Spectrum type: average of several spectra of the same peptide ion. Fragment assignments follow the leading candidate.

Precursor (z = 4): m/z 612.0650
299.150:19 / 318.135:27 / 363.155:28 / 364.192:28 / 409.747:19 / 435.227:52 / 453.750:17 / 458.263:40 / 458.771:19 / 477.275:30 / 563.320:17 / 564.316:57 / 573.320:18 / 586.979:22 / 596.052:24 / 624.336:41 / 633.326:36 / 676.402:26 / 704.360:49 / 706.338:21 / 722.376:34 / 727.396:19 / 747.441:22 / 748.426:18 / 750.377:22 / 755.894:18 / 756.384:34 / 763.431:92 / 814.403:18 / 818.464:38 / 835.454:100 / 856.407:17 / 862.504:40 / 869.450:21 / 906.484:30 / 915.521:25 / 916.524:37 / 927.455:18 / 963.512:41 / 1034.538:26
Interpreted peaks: {"y3": 435.227, "y4": 563.320, "y5": 676.402, "y6": 747.441, "y7": 818.464, "y7 2+": 409.747, "y8": 915.521, "y8 2+": 458.263, "y13 2+": 755.894, "prec-CH4SO 4+": 596.052, "y8 2+ isotope": 458.771}
Leading candidate: GM[Oxidation]NAWLFVHTEEVPAALKPYR
Reliability: 65%
Next best: GMNAW[Oxidation]LFVHTEEVPAALKPYR (25%)
These differ only in where the modification sits.

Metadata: Biological source: Zea mays. The data were collected using CID fragmentation.